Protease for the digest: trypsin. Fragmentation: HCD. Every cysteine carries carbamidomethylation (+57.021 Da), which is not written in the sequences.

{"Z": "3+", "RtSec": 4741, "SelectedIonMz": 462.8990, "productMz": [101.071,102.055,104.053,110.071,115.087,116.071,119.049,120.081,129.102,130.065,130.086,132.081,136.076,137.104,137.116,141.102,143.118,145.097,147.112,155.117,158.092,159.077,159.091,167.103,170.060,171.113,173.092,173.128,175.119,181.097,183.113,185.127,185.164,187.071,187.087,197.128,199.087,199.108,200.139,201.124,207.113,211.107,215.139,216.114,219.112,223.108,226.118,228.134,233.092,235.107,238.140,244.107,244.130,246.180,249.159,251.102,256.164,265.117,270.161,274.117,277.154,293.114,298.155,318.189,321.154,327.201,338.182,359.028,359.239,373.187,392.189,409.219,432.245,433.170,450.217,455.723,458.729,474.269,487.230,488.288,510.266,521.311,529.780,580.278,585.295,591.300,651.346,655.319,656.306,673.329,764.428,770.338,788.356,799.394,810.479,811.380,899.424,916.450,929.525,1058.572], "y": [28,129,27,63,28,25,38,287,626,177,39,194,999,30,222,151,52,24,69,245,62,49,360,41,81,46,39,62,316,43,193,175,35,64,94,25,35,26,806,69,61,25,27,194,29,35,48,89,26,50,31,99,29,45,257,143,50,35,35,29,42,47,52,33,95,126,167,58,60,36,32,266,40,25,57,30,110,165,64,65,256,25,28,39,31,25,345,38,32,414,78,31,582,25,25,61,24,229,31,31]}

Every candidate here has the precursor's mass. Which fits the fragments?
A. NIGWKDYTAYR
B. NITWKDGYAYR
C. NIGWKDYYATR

A

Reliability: confident
What each peak is: 136.08 = Imm-Y; 143.12 = int. IG-CO; 145.10 = int. TA-CO; 158.09 = y1-NH3; 159.09 = Imm-W; 171.11 = int. IG; 173.09 = int. TA; 175.12 = y1; 200.14 = a2; 207.11 = int. AY-CO; 211.11 = b2-NH3; 216.11 = int. GW-CO; 228.13 = b2; 235.11 = int. AY; 244.11 = int. GW; 244.13 = int. KD; 265.12 = int. YT; 321.15 = y2-NH3; 338.18 = y2; 392.19 = y3-NH3; 409.22 = y3; 450.22 = y7-NH3²⁺; 458.73 = y7²⁺; 487.23 = int. GWKD; 510.27 = y4; 580.28 = y9²⁺; 655.32 = y5-H2O; 656.31 = y5-NH3; 673.33 = y5; 770.34 = y6-H2O; 788.36 = y6; 899.42 = y7-NH3; 916.45 = y7